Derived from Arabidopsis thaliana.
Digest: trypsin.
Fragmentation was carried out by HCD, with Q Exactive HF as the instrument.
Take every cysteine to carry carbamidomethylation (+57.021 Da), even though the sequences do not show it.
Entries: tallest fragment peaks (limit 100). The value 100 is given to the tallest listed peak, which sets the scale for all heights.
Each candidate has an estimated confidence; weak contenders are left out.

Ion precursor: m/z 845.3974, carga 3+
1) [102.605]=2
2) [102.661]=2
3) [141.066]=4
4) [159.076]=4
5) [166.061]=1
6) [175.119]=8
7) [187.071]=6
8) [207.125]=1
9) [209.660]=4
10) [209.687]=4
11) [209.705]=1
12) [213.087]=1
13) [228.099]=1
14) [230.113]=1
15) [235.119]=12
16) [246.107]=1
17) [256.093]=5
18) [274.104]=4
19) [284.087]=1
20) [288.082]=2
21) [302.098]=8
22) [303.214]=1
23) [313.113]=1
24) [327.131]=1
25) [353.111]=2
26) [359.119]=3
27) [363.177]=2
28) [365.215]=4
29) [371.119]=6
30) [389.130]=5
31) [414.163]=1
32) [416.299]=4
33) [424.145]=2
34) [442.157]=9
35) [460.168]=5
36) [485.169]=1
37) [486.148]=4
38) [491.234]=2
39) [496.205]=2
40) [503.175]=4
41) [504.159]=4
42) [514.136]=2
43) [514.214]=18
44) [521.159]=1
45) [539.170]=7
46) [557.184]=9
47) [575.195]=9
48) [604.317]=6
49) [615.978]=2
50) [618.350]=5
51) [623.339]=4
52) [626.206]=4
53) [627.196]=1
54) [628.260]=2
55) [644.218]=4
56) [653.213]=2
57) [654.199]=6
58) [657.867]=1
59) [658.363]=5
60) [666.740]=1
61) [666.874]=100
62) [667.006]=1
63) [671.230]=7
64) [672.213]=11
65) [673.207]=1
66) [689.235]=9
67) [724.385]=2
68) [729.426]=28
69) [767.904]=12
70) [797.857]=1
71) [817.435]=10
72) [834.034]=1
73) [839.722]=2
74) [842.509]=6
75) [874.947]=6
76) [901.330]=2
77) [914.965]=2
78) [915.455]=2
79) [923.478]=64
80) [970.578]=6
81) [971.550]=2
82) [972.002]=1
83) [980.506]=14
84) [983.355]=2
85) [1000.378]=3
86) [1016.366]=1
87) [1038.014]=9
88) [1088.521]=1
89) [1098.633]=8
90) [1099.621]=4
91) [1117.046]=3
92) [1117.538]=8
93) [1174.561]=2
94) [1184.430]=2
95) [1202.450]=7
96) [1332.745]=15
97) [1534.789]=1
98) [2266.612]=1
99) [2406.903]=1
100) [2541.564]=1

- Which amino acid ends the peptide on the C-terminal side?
  Arginine [R].

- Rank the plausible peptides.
  ADDGTDNPDVSDPHQQIPSEIKR (confidence 99%)

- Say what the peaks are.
    666.874 y11(2+)
  923.478 y16(2+)
  729.426 y6
  514.214 int(PDVSD)
  1332.745 y11
  980.506 y17(2+)
  235.119 int(PH)
  767.904 y13(2+)
  672.213 b7-17
  817.435 y14(2+)
  689.235 b7
  1038.014 y18(2+)
  575.195 b6
  557.184 b6-18
  442.157 b5-18
  302.098 b3
  175.119 y1
  1098.633 y9
  671.230 b7-18
  1202.450 b12
  970.578 y8
  187.071 b2
  842.509 y7
  604.317 int(PHQQI)
  874.947 y15(2+)
  658.363 y11-17(2+)
  460.168 b5
  389.130 int(DDGT)
  618.350 y10(2+)
  274.104 a3
  365.215 y6(2+)
  416.299 y3
  159.076 a2
  1000.378 b10
  359.119 b4
  1117.046 y20(2+)
  914.965 y16-17(2+)
  1184.430 b12-18
  901.330 b9
  1174.561 y21(2+)
  363.177 int(PHQ)
  983.355 b10-17
  491.234 int(PHQQ)
  839.722 prec-17(3+)
  724.385 y12(2+)
  288.082 int(DDG)
  303.214 y2
  1534.789 y13
  284.087 b3-18
  657.867 y11-18(2+)
  213.087 int(PD)
  972.002 y17-17(2+)
  1088.521 y19(2+)
  327.131 int(DNP)
  207.125 int(PH-28)

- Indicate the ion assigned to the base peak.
  Ion: y11(2+). m/z: 666.874. Corresponds to the last 11 residues (PHQQIPSEIKR), charge 2+.

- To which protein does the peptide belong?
  DNA replication licensing factor MCM7 (MCM7, P43299), residues 104 to 126.

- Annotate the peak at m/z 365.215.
  The peak at m/z 365.215 is assigned to y6(2+), which represents the last 6 residues (PSEIKR), charge 2+.

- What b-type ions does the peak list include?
  b2, b3, b4, b5, b6, b7, b9, b10 and b12.